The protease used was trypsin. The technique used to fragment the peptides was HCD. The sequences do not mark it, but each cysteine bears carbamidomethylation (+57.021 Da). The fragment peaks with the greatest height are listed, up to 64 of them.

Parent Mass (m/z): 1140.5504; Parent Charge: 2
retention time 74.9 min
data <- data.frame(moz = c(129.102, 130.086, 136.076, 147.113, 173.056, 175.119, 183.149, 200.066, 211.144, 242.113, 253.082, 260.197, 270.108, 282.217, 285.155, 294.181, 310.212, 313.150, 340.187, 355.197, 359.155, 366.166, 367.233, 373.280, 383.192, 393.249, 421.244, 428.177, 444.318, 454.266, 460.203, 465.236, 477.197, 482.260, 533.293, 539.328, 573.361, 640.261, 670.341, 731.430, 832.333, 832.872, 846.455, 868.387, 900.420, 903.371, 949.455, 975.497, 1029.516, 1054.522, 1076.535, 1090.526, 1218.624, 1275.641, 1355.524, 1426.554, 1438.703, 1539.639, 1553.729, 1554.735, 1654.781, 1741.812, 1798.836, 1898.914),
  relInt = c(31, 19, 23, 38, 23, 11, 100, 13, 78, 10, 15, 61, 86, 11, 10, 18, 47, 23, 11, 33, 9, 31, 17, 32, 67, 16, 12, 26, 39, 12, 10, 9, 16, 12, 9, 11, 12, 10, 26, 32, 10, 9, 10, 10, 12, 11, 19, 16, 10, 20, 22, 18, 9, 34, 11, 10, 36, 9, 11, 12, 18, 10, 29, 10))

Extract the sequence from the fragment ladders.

Precursor (2+) at m/z 1140.5504: neutral mass 2279.086 Da.

y ions in order from the C-terminus, measured from water plus a proton (19.018):
y1 147.113: +128.095 = K
y2 260.197: +113.084 = L/I
y3 373.280: +113.083 = L/I
y4 444.318: +71.038 = A
y5 573.361: +129.043 = E
y7 731.430: +158.069 = a gap (could be A + S, or G + T, in either order)
y8 846.455: +115.025 = D
y9 975.497: +129.042 = E
y10 1090.526: +115.029 = D
y11 1218.624: +128.098 = K
y12 1275.641: +57.017 = G
y13 1438.703: +163.062 = Y
y14 1553.729: +115.026 = D
y15 1654.781: +101.052 = T
y16 1741.812: +87.031 = S
y17 1798.836: +57.024 = G
End of the y ladder to MH+: 481.26 = a gap (residues unknown)

Starting from a proton (1.007), the b series reads from the N-terminus:
b 173.056: +172.049 = a gap (could be D + G, in either order)
b 270.108: +97.052 = P
b 383.192: +113.084 = L/I
b 482.260: +99.068 = V

Result: <172.049>PLVGSTDYGKDED<158.069>EALLK, incomplete where a mass is shown. Mass does not tell L from I, so L stands for either.

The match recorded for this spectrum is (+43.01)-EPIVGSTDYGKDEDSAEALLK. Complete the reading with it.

172.049 = (+43.01)-E (calculated 172.048)
158.069 = SA (calculated 158.069)
Total: 2279.081 Da calculated, 2279.086 Da from the precursor.

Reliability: confident
Assignments: 183.149 is PI-CO internal; 270.108 is b2; 211.144 is PI internal; 383.192 is b3; 260.197 is y2; 310.212 is PIV internal; 444.318 is y4; 147.113 is y1; 1438.703 is y13; 1275.641 is y12; 355.197 is a3; 373.280 is y3; 731.430 is y7; 129.102 is y1-H2O; 1798.836 is y17; 173.056 is b1; 136.076 is Imm-Y; 1054.522 is y20++; 130.086 is y1-NH3; 949.455 is y18++; 1654.781 is y15; 1090.526 is y10; 367.233 is PIVG internal; 975.497 is y9; 1554.735 is y14 iso1; 454.266 is a4; 573.361 is y5; 482.260 is b4; 1553.729 is y14; 1741.812 is y16; 242.113 is a2; 846.455 is y8; 359.155 is SAEA internal; 1218.624 is y11